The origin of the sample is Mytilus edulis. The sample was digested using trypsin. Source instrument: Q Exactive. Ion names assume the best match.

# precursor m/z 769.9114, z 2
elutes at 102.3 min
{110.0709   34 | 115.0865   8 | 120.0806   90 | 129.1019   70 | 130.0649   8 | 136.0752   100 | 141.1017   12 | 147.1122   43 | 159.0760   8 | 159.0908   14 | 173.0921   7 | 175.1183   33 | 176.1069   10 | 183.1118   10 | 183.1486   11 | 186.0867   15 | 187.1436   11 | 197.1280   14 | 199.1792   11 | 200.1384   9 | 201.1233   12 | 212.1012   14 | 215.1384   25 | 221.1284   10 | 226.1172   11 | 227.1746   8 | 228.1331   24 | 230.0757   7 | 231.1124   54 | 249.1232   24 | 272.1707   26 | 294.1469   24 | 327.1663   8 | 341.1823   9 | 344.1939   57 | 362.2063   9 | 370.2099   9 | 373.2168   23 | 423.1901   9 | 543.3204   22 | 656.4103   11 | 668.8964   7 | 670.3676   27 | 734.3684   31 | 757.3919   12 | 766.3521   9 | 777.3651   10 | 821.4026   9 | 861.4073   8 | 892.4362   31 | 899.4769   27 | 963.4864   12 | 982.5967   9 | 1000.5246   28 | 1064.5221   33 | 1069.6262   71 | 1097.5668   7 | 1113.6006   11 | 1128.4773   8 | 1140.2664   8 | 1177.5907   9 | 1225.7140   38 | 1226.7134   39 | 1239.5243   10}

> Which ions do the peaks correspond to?
  147.1122 y1 +K
  294.1469 y2 +M(+15.99)
  423.1901 y3 +E
  734.3684 y6 +PLT
  821.4026 y7 +S
  892.4362 y8 +A
  963.4864 y9 +A
  1064.5221 y10 +T
  1177.5907 y11 +L
  249.1232 b2 +FT
  362.2063 b3 +L
  129.1019 y1-H2O
  899.4769 y9-CH4SO
  1000.5246 y10-CH4SO
  231.1124 b2-H2O
  344.1939 b3-H2O
  221.1284 a2
  327.1663 int(AASP)
  120.0806 immonium F

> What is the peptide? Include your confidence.
FTLLTAASPLTEM(+15.99)K
Confidence: 0.99
Other candidates: -
Further peaks fit a co-eluting peptide: LAQGVSNVLLAVTPR [z=2] - y1 175.1183, y2 272.1707, b4 370.2099, y3 373.2168, y5 543.3204, y6 656.4103, y9 982.5967, y10 1069.6262, y12 1225.7140